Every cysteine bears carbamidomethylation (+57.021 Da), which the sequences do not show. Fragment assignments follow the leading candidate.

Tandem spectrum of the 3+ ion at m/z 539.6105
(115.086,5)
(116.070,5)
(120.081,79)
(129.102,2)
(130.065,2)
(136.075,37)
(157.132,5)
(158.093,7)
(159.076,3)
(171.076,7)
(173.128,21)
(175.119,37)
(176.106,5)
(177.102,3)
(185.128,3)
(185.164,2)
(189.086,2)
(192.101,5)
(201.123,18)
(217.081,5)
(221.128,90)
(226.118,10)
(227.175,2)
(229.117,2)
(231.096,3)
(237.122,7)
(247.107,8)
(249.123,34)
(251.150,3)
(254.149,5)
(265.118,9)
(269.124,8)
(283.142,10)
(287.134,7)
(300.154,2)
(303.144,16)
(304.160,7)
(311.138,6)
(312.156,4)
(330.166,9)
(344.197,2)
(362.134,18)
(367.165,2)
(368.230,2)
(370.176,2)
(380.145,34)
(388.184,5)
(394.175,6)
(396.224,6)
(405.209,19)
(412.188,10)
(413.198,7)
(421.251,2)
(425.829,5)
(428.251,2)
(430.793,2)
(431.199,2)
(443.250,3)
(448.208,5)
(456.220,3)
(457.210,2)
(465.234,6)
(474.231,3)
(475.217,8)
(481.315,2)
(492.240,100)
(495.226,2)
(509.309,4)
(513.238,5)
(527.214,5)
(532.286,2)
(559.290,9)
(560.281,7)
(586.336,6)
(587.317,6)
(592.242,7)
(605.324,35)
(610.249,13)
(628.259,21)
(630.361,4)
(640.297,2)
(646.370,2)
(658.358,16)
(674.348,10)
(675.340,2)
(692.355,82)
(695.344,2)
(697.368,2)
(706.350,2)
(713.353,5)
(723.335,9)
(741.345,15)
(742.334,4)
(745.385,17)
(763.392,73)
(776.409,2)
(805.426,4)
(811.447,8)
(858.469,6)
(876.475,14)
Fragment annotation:
* 175.119 = y1
* 304.160 = y2
* 405.209 = y3
* 492.240 = y4
* 605.324 = y5
* 692.355 = y6
* 763.392 = y7
* 876.475 = y8
* 249.123 = b2
* 412.188 = b3
* 513.238 = b4
* 628.259 = b5
* 741.345 = b6
* 158.093 = y1-NH3
* 287.134 = y2-NH3
* 388.184 = y3-NH3
* 474.231 = y4-H2O
* 475.217 = y4-NH3
* 587.317 = y5-H2O
* 674.348 = y6-H2O
* 745.385 = y7-H2O
* 858.469 = y8-H2O
* 394.175 = b3-H2O
* 495.226 = b4-H2O
* 610.249 = b5-H2O
* 723.335 = b6-H2O
* 221.128 = a2
* 713.353 = a6
* 157.132 = internal-LA-CO
* 159.076 = internal-AS
* 171.076 = internal-ST-H2O
* 173.128 = internal-SL-CO
* 185.128 = internal-LA
* 189.086 = internal-ST
* 201.123 = internal-SL
* 217.081 = internal-TD
* 227.175 = internal-IL
* 229.117 = internal-DI
* 231.096 = internal-TE
* 237.122 = internal-YT-CO
* 247.107 = internal-YT-H2O
* 265.118 = internal-YT
* 283.142 = internal-FY-CO
* 311.138 = internal-FY
* 312.156 = internal-TDI-H2O
* 330.166 = internal-TDI
* 362.134 = internal-YTD-H2O
* 380.145 = internal-YTD
* 443.250 = internal-TDIL
* 527.214 = internal-FYTD
* 120.081 = imm F
* 136.075 = imm Y
Possible identities:
1. TFYTDILASLSTER (prob. 99%)
Modifications: none
Elemental formula: C72H113N17O25
Calculated monoisotopic mass: 1615.8094 Da
Mass error: +0.2 ppm
Intensity explained: 82%
Backbone bonds with an ion: 12 of 13
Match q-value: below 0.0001
Protein: Beta-glucosidase (C6T8A2)
Observed mass: 1615.810 Da

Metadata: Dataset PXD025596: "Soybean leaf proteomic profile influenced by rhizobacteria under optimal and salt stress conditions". Sample organism: Glycine max. Recorded for this sample: material: leaf; setting: growth chamber, vermiculite; time: 28 days after planting. Enzymatic digestion was performed using trypsin. The peptides were measured on Q Exactive HF.